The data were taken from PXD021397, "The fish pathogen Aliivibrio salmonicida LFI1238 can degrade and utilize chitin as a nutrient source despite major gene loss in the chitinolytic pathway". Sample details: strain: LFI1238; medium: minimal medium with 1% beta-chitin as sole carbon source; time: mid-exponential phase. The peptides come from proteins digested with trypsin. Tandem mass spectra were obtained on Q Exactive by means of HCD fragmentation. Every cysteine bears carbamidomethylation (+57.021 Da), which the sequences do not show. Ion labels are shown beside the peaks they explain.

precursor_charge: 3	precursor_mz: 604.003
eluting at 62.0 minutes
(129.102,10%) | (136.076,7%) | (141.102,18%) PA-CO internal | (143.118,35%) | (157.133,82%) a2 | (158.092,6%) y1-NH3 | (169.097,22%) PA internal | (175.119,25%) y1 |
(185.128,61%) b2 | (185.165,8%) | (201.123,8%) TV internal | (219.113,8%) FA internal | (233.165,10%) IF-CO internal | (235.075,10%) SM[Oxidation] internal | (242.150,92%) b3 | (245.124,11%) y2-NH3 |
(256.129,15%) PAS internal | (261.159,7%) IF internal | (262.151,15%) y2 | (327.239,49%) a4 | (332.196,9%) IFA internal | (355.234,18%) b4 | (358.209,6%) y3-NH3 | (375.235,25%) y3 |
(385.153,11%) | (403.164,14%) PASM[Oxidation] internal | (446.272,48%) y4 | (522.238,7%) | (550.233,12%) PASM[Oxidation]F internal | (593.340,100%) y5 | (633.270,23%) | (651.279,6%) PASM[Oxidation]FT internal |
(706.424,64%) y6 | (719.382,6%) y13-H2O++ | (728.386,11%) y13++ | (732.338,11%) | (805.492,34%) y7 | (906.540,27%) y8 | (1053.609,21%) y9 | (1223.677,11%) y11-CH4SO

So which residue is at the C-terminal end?
Arginine (R)

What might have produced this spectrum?
AIGIPASM[Oxidation]FTVIFALSR, confident, 99%